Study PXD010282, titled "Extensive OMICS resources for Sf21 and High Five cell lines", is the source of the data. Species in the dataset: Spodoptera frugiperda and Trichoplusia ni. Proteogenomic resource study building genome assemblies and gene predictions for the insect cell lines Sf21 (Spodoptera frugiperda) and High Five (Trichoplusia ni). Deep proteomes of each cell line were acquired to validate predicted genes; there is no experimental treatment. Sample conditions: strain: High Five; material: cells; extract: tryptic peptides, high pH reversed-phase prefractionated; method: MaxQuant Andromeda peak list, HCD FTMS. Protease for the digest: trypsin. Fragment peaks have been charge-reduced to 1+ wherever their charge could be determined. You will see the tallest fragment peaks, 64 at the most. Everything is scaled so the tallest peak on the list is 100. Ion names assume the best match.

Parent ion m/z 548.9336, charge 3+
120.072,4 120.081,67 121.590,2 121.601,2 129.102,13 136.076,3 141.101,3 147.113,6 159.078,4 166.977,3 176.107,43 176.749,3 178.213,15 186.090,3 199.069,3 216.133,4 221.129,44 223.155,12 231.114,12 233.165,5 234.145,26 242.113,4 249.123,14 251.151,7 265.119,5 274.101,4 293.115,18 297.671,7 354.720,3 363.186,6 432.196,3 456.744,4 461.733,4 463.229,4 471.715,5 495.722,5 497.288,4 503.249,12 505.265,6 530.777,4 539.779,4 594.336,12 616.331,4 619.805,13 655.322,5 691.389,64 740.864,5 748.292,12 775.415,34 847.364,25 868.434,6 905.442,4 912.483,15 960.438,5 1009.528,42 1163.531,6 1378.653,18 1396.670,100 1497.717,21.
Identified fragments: 147.113: y1 +K; 234.145: y2 +S; 363.186: y3 +E; 775.415: y7; 912.483: y8 +H; 456.744: y8 2+; 1009.528: y9 +P; 505.265: y9 2+; 619.805: y11 2+ +DN; 655.322: y12 2+ +A; 1396.670: y13 +S; 1497.717: y14 +T; 249.123: b2 +FT; 129.102: y1-H2O; 216.133: y2-H2O; 1378.653: y13-H2O; 231.114: b2-H2O; 221.129: a2; 159.078: SA internal; 274.101: SAD internal; 120.081: Imm-F
Putative peptide: FTSADNPHGLLEESK
Est. probability: 0.99
Formula: C71H109N19O26; Precursor mass error: -0.1 ppm; Explained intensity: 58%; Backbone bonds with an ion: 10 of 14; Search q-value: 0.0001; From protein: KRR1 small subunit processome component (LOC113498520, A0A7E5W170)